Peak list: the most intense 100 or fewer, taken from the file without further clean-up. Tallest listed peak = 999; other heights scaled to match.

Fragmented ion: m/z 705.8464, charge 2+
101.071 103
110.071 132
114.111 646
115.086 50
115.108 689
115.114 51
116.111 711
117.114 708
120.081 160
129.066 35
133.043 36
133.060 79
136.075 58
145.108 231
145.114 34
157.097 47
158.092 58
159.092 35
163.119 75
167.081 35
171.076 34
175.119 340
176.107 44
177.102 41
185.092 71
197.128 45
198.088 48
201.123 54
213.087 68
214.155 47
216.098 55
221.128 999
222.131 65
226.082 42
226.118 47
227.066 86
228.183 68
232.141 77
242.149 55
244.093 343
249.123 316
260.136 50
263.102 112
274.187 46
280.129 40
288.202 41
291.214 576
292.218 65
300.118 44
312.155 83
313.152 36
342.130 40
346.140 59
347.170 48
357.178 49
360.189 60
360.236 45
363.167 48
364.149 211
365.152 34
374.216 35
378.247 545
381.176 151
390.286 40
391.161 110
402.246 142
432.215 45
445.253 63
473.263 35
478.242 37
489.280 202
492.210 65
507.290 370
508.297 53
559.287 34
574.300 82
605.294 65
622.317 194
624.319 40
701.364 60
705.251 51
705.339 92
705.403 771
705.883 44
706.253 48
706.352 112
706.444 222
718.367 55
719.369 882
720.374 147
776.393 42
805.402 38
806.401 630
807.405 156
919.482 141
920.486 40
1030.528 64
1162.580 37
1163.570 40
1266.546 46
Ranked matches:
* TFDQLSPDESK(itraq4) [very high]
Modifications: an iTRAQ 4-plex tag on K11
Molecular formula: C58[13C]3H95N14[15N]O23
Theoretical neutral mass: 1409.6796 Da
Intensity explained: 72%
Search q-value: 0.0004
Protein match: Reticulocalbin-1 (Rcn1, Q05186)
Location: 65-75
Species: Mus musculus
Peak annotations:
mz,ion
221.128,a2
719.369,y5
116.111,reporter ion
117.114,reporter ion
115.108,reporter ion
114.111,reporter ion
806.401,y6
291.214,y1
378.247,y2
507.290,y3
244.093,internal-DQ
249.123,b2
145.108,tag ion
364.149,b3
489.280,y3-18
622.317,y4
120.081,imm(F)
807.405,y6 M+1
720.374,y5 M+1
919.482,y7
263.102,internal-FD
391.161,internal-FDQ
101.071,imm(Q)
185.092,internal-SP
213.087,internal-PD
222.131,a2 M+1
492.210,b4
605.294,b5
292.218,y1 M+1
1030.528,y8-17
701.364,y5-18
360.189,y5^2+
346.140,b3-18
242.149,internal-QL
216.098,internal-DQ-28
201.123,internal-LS
508.297,y3 M+1
115.114,reporter ion
357.178,internal-DQL
157.097,internal-SP-28
214.155,internal-QL-28
274.187,y1-17
360.236,y2-18
300.118,internal-SPD
342.130,internal-PDE
920.486,y7 M+1
1162.580,y9
167.081,internal-SP-18
365.152,b3 M+1

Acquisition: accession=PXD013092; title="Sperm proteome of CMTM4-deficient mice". The sample was prepared from Mus musculus. Conditions of this sample: material: sperm; itraq mix: Cmtm4 knockout and wild type. The proteins underwent trypsin digestion. Acquisition was done on Q Exactive.